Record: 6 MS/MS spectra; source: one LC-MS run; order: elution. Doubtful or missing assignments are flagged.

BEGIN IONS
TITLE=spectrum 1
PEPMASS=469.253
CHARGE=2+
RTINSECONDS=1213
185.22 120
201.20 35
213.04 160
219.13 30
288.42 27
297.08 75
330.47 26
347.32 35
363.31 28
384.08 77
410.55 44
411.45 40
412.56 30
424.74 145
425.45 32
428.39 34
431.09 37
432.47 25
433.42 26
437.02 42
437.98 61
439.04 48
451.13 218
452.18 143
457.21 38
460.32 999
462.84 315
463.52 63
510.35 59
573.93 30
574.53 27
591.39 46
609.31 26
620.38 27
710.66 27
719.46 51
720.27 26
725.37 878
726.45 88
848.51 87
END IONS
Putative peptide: VISQYKQ[+0.9840]A
Posterior probability: 99%
Monoisotopic mass: 936.4916 Da
Intensity explained: 66%
Stretches of unproven order: V1-I2, S3-Q4
Assignments: {"a2": 185.22, "y2-H2O": 201.20, "b2": 213.04, "y2": 219.13, "y3": 347.32, "y6 2+": 363.31, "b7 2+": 424.74, "b4": 428.39, "precursor-H2O 2+": 460.32, "y4": 510.35, "b5": 591.39, "y5-H2O": 620.38, "b6": 719.46, "b6 isotope": 720.27, "y6": 725.37, "y6 isotope": 726.45, "b7": 848.51}

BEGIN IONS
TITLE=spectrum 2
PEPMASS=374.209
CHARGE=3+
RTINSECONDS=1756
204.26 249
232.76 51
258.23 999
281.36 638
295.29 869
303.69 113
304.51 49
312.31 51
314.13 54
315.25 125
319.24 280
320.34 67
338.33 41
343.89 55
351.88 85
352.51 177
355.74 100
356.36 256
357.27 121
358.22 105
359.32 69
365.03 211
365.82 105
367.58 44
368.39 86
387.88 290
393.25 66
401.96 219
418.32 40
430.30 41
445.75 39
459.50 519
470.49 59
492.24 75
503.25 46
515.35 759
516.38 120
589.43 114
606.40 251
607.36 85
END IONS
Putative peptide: GIHAINPVN[+0.9840]GK
Posterior probability: 99%
Monoisotopic mass: 1119.6037 Da
Intensity explained: 53%
Stretches of unproven order: G1-I5, G10-K11
Assignments: {"y2": 204.26, "y5 2+": 258.23, "b6 2+": 303.69, "y6 2+": 315.25, "y3": 319.24, "b7 2+": 352.51, "precursor-H2O 3+": 368.39, "b8 2+": 401.96, "y4": 418.32, "b9 2+": 459.50, "b5": 492.24, "y5": 515.35, "y5 isotope": 516.38, "b6": 606.40, "b6 isotope": 607.36}

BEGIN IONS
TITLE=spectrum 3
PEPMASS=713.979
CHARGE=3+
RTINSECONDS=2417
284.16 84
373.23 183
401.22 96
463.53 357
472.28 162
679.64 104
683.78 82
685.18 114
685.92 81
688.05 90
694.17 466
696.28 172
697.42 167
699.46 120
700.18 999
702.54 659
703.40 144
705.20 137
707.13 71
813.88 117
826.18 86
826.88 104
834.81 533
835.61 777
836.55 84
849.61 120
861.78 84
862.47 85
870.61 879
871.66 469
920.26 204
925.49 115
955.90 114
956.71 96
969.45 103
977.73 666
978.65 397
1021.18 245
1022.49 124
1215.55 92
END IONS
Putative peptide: VSDVAPYTDGSTPSGSSAYEK and a sodium ion in place of a proton (+21.982 Da), position not fixed by the fragments
Posterior probability: 40%
Runners-up: something else (confidence 60%)
Assignments: {"b3-H2O": 284.16, "a4": 373.23, "b4": 401.22, "y9 2+": 463.53, "b5": 472.28, "b14 2+": 700.18, "y14 2+": 705.20, "y16 2+": 834.81, "y17 2+": 870.61, "y18 2+": 920.26, "y9": 925.49, "y19 2+": 977.73, "y20 2+": 1021.18, "b12": 1215.55}

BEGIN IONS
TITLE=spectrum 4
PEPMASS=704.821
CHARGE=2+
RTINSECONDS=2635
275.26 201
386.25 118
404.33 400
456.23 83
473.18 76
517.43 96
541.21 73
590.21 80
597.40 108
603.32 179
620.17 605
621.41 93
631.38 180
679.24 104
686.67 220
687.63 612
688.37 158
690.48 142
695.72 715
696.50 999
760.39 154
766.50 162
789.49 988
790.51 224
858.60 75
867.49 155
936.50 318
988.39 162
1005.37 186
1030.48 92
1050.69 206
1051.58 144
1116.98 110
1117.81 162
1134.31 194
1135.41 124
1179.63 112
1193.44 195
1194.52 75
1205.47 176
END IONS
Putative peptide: DNQN[+0.9840]FSANLEAGK
Posterior probability: 45%
Runners-up: DNQ[+0.9840]NFSANLEAGK (confidence 40%); DN[+0.9840]QNFSANLEAGK (confidence 10%)
Assignments, taking the likeliest candidate: {"y3": 275.26, "y4-H2O or y8-H2O 2+": 386.25, "y4": 404.33, "b4-NH3": 456.23, "b4": 473.18, "y5": 517.43, "b5-NH3": 603.32, "b5": 620.17, "y6": 631.38, "precursor-H2O 2+": 695.72, "b7-H2O": 760.39, "y8": 789.49, "y8 isotope": 790.51, "y9": 936.50, "b9-NH3": 988.39, "b9": 1005.37, "b10": 1134.31, "b10 isotope": 1135.41, "y11": 1179.63, "b11": 1205.47}

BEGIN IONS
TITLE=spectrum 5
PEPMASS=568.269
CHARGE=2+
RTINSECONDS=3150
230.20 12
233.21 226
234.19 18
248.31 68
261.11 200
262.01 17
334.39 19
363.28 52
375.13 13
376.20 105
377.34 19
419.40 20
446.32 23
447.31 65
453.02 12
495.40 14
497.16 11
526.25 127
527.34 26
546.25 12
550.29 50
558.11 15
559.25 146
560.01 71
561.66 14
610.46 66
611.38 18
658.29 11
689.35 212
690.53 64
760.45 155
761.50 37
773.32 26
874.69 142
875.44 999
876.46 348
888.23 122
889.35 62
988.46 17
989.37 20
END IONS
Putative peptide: FLN[+0.9840]AYYDTK
Posterior probability: 99%
Monoisotopic mass: 1134.5233 Da
Intensity explained: 87%
Stretches of unproven order: F1-L2
Assignments: {"a2": 233.21, "y2": 248.31, "b2": 261.11, "y3": 363.28, "b3": 376.20, "b3 isotope": 377.34, "a4": 419.40, "b4": 447.31, "y4": 526.25, "y4 isotope": 527.34, "precursor-H2O 2+": 559.25, "b5": 610.46, "b5 isotope": 611.38, "y5": 689.35, "y5 isotope": 690.53, "y6": 760.45, "y6 isotope": 761.50, "b6": 773.32, "y7": 875.44, "y7 isotope": 876.46, "b7": 888.23, "b7 isotope": 889.35, "b8": 989.37}

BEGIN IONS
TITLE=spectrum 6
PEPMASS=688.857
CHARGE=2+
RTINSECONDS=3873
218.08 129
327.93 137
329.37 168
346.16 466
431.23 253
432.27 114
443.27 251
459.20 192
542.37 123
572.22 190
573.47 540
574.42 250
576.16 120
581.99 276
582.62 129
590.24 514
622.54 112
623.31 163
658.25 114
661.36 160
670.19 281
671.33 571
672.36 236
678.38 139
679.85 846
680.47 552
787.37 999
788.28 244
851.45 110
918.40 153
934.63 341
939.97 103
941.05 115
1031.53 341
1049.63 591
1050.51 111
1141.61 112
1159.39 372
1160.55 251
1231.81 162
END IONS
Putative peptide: DVIDFVNN[+0.9840]IQAK
Posterior probability: 65%
Runners-up: DVIDFVN[+0.9840]NIQAK (confidence 35%)
Assignments, taking the likeliest candidate: {"y2": 218.08, "y3": 346.16, "b4": 443.27, "y4": 459.20, "b5-H2O": 572.22, "y10 2+": 581.99, "b5": 590.24, "y11-H2O 2+": 622.54, "a6": 661.36, "b6-H2O or y6-NH3": 671.33, "precursor-H2O 2+": 679.85, "y7": 787.37, "y7 isotope": 788.28, "b8": 918.40, "y8": 934.63, "b9": 1031.53, "y9": 1049.63, "y9 isotope": 1050.51, "b10-H2O": 1141.61, "b10": 1159.39, "b10 isotope": 1160.55}

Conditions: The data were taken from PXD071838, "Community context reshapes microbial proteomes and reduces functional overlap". Seven gut bacterial species were grown in YCFA medium with wheat straw fiber or fructose as single cultures, pairwise cultures and four-member consortia to test how community partners reshape each species' proteome. Cell pellets and culture supernatants were profiled by GeLC-MS/MS or fractionated shotgun proteomics. The proteins were cleaved with trypsin. For these spectra the fragmentation method was CID. Fragment tolerance: 0.5 m/z.